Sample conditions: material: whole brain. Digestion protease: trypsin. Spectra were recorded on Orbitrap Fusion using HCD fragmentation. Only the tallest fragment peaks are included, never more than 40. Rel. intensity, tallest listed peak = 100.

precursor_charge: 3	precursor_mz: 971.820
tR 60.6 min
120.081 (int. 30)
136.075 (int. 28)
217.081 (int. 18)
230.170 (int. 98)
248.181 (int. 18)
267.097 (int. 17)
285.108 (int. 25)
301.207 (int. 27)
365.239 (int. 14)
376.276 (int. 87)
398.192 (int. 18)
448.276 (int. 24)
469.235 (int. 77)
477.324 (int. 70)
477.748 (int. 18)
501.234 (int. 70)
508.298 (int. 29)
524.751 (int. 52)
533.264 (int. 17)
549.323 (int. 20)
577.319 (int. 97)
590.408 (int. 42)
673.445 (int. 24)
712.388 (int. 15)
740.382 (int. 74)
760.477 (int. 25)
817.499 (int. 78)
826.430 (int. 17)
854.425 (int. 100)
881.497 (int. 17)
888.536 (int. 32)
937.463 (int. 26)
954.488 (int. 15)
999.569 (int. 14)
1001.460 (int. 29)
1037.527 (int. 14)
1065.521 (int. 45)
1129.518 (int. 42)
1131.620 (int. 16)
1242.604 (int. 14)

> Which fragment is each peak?
y1 (376.276), y2 (477.324), y3 (590.408), y6 (881.497), b1 (301.207), b2 (448.276), b3 (577.319), b4 (740.382), b5 (854.425), b6 (1001.460), b7 (1129.518), b8 (1242.604), y4-CH4SO (673.445), y5-CH4SO (760.477), y6-CH4SO (817.499), y7-CH4SO (888.536), y9-CH4SO (1131.620), b6-CH4SO (937.463), b7-CH4SO (1065.521), a3 (549.323), a4 (712.388), a5 (826.430), internal-SE (217.081), Imm-F (120.081), Imm-Y (136.075), cleaved tag (230.170)

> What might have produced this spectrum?
[TMT6plex]-AFEYNM[Oxidation]QIFSELDQAGSM[Oxidation]LTK[TMT6plex]
Certainty: secure, 99%
Runners-up: none

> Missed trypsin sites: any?
Zero.

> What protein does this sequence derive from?
Heme oxygenase 2 (Hmox2, P23711), residues 225 to 245.